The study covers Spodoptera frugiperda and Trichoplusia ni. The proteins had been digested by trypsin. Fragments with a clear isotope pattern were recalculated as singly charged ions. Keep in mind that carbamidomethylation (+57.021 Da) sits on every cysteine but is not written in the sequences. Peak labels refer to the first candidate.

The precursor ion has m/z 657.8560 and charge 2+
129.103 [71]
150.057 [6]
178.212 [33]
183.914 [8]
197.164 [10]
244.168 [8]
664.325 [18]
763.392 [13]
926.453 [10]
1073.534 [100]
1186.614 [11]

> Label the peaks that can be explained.
664.325 -> y6, 763.392 -> y7, 926.453 -> y8, 1073.534 -> y9, 1186.614 -> y10, 129.103 -> y1-H2O

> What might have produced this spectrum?
- KIFYVTNNSTK (near certain)

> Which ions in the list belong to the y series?
y6, y7, y8, y9 and y10.

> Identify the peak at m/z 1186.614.
m/z 1186.614: y10, the last 10 residues (IFYVTNNSTK), charge 1+.

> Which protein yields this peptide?
Glycerol-3-phosphate phosphatase (LOC118281744, A0A2H1X0X1, Spodoptera frugiperda), residues 91 to 101 (not unique: other genes encoding it, 1).